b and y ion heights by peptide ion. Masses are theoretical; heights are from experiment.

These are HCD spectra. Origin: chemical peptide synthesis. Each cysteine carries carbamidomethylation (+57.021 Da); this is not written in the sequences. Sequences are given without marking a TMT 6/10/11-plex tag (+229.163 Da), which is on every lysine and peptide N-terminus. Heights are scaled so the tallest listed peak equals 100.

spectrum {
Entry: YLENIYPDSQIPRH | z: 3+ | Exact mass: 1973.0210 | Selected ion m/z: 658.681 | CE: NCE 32
Ion m/z   Abund     annotation
=============================
156.077   6         y(1)
312.178   2         y(2)
369.206   1         y(6)++
393.234   4         b(1)
409.231   25        y(3)
475.246   26        y(8)++
506.318   10        b(2)
522.315   7         y(4)
556.778   8         y(9)++
635.360   17        b(3)
650.373   3         y(5)
737.405   27        y(6)
749.403   100       b(4)
852.432   12        y(7)
862.487   65        b(5)
949.485   84        y(8)
1025.551  14        b(6)
1112.548  7         y(9)
}

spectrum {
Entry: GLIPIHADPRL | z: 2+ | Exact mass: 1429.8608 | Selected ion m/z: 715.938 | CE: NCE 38
Ion m/z   Abund     annotation
=============================
287.192   4         b(1)
385.256   100       y(3)
400.276   22        b(2)
513.360   33        b(3)
523.813   2         b(8)++
610.413   2         b(4)
650.390   1         b(10)++
723.497   7         b(5)
860.556   3         b(6)
918.516   4         y(8)
931.593   2         b(7)
1046.620  20        b(8)
}

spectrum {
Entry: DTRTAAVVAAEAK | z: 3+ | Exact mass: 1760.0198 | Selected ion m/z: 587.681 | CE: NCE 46
Ion m/z   Abund     annotation
=============================
301.677   18        b(3)++
345.197   100       b(1)
352.200   12        b(4)++
376.276   60        y(1)
387.719   28        b(5)++
423.238   73        b(6)++
446.245   28        b(2)
447.313   82        y(2)
472.772   61        b(7)++
522.306   50        b(8)++
557.825   44        b(9)++
576.355   31        y(3)
593.343   20        b(10)++
647.393   41        y(4)
708.922   12        y(12)++
718.430   42        y(5)
817.498   24        y(6)
845.468   23        b(6)
944.536   15        b(7)
}

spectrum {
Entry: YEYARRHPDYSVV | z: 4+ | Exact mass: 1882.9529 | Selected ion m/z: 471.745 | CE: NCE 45
Ion m/z   Abund     annotation
=============================
118.086   41        y(1)
402.551   3         b(7)+++
434.902   7         b(8)+++
456.742   5         b(5)++
473.244   100       b(9)+++
522.276   25        b(2)
527.598   4         b(10)+++
534.793   12        b(6)++
651.849   5         b(8)++
685.339   7         b(3)
709.362   6         b(9)++
756.377   5         b(4)
}

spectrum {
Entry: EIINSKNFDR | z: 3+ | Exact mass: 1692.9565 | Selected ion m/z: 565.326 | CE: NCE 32
Ion m/z   Abund     annotation
=============================
175.119   37        y(1)
290.146   1         y(2)
359.213   9         b(1)
437.214   1         y(3)
454.761   1         y(5)++
472.297   13        b(2)
498.277   3         y(6)++
555.299   5         y(7)++
572.361   15        b(6)++
585.381   8         b(3)
611.841   5         y(8)++
629.382   14        b(7)++
668.383   14        y(9)++
699.424   4         b(4)
702.916   8         b(8)++
760.430   100       b(9)++
786.456   1         b(5)
1109.590  2         y(7)
}

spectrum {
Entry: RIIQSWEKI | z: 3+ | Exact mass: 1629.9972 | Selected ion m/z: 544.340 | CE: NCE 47
Ion m/z   Abund     annotation
=============================
132.102   11        y(1)
193.639   76        b(1)++
250.181   14        b(2)++
306.723   14        b(3)++
370.753   40        b(4)++
386.271   66        b(1)
414.269   33        b(5)++
489.360   100       y(2)
499.355   21        b(2)
507.308   17        b(6)++
571.830   20        b(7)++
612.439   35        b(3)
618.402   80        y(3)
740.498   23        b(4)
804.482   27        y(4)
827.530   20        b(5)
891.514   18        y(5)
1013.609  9         b(6)
1142.652  17        b(7)
}